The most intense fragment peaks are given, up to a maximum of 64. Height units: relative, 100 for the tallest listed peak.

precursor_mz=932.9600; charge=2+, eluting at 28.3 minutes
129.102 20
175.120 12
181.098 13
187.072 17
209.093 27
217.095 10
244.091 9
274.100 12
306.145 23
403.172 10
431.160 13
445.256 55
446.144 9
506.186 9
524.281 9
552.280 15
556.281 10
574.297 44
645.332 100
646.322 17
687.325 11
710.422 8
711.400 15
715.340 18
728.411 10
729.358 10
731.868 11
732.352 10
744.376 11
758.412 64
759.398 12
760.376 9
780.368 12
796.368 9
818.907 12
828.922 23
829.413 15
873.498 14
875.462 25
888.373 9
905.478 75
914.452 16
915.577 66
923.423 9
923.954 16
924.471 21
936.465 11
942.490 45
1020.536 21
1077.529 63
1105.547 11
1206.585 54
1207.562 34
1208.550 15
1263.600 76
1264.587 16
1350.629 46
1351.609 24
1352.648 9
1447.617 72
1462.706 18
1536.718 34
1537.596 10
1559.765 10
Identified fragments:
m/z 181.10: a2
m/z 209.09: b2
m/z 306.15: b3
m/z 731.87: y12^2+
m/z 760.38: b7
m/z 828.92: y14^2+
m/z 923.42: b8
m/z 923.95: parent-H2O^2+
m/z 924.47: y8-H2O
m/z 942.49: y8
m/z 1105.55: y9
m/z 1462.71: y12
m/z 1559.77: y13
Shortlist:
- (-17.03)-QPPPPPYYPPEDKKTQ, probability 90%
Monoisotopic mass: 1863.9043 Da
Error: +0.6 ppm
Source protein: WW domain-binding protein 2 (WBP2, Q969T9)
Protein positions: 246-261
Protein's organism: Homo sapiens
Measured neutral mass: 1863.905 Da

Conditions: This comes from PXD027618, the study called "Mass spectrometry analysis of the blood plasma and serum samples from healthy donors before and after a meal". This sample is of Homo sapiens origin. The sample: material: blood serum; clinical group: healthy; extract: endogenous peptides (below 10 kDa ultrafiltrate, C18 desalted). No protease was added before measurement. Acquisition instrument: Q Exactive HF.